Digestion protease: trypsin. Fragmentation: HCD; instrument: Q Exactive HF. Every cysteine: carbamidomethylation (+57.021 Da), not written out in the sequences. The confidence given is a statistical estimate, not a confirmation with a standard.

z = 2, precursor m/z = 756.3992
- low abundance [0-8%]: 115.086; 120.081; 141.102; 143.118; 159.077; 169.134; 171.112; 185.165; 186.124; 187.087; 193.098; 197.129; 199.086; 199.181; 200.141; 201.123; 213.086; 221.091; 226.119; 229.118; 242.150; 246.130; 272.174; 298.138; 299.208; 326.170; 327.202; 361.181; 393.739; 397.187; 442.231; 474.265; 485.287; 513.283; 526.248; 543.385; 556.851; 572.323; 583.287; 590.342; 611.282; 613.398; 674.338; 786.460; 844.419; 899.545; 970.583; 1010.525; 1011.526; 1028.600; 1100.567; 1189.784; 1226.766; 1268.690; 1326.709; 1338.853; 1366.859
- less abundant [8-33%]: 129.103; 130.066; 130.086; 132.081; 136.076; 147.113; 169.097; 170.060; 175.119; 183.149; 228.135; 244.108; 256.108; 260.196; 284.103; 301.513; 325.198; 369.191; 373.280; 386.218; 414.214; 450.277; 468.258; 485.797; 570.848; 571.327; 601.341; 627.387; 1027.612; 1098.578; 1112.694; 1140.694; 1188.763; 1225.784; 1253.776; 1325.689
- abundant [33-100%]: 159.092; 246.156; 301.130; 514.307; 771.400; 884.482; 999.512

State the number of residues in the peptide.
14 residues in total.

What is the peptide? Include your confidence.
WGGLVDLPAELDAR, 99%

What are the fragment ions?
141.102: internal PA-CO
143.118: internal GL-CO
159.092: immonium W
169.097: internal PA
171.112: internal GL
175.119: y1
201.123: internal DL-CO
228.135: internal GGL
229.118: internal DL
244.108: b2
246.156: y2
298.138: internal PAE
301.130: b3
326.170: internal DLP
327.202: internal GGLV
361.181: y3
386.218: a4
414.214: b4
474.265: y4
485.287: a5
513.283: b5
526.248: internal PAELD
771.400: y7
884.482: y8
999.512: y9
1098.578: y10
1268.690: y12

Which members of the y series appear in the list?
y1, y2, y3, y4, y7, y8, y9, y10 and y12.

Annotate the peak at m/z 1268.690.
Ion: y12. m/z: 1268.690. Corresponds to the last 12 residues (GLVDLPAELDAR), charge 1+.

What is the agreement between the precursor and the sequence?
The calculated m/z equals 756.3963; accordingly, the error equals +3.9 ppm.

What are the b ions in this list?
b2, b3, b4 and b5.